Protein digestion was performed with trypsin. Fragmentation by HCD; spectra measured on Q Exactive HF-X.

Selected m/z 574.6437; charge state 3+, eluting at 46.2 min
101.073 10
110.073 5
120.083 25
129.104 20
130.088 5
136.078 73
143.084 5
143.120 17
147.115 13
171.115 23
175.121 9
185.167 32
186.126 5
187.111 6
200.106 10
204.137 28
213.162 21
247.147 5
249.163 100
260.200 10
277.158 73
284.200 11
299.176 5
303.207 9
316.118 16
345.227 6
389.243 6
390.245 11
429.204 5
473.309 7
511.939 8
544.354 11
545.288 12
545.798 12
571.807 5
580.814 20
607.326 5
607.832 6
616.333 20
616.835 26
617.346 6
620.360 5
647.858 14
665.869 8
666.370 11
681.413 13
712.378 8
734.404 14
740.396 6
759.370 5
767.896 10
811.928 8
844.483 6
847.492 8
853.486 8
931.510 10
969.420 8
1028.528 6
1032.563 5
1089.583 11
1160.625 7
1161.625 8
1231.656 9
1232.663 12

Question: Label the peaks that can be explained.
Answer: y1 (175.121); y3 (345.227); y5 (620.360); y6 (734.404); y7 (847.492); y11++ (647.858); y12++ (712.378); y14++ (811.928); b2 (171.115); b3 (299.176); y13-NH3++ (767.896); a2 (143.120); Q immonium (101.073); F immonium (120.083)

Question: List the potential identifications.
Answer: VAQEFGDKINFQGIR (0.99)
Likely also present: LYIVAAGTSYHAGLVGK, 3+, precursor 573.99. Ions: y1 (147.115); y2 (204.137); b2 (277.158); y3 (303.207); b3 (390.245); y6 (544.354); y7 (681.413); y8 (844.483); y9 (931.510); y10 (1032.563); y11 (1089.583); y12 (1160.625); y13 (1231.656)